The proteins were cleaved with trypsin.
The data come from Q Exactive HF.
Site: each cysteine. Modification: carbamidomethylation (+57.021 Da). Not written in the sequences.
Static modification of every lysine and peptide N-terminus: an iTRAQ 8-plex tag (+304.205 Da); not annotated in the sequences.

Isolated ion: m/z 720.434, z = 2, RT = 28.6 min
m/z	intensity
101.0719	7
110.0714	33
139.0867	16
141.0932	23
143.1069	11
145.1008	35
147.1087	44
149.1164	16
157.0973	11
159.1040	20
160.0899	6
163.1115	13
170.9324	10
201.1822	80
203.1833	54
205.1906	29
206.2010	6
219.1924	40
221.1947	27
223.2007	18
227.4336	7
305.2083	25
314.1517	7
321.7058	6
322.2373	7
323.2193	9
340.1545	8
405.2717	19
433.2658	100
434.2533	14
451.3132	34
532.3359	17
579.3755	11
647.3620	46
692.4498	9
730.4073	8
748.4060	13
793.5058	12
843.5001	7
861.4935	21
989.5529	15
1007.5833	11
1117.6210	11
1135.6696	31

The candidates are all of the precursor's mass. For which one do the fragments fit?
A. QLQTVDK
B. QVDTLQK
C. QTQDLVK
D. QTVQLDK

Chosen: B (QVDTLQK).

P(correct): 0.99
Ion assignments: tag ion at 305.2083 | a1 at 405.2717 | b1 at 433.2658 | y1 at 451.3132 | b2 at 532.3359 | y2 at 579.3755 | b3 at 647.3620 | y3 at 692.4498 | b4-H2O at 730.4073 | b4 at 748.4060 | y4 at 793.5058 | b5-H2O at 843.5001 | b5 at 861.4935 | b6 at 989.5529 | y6 at 1007.5833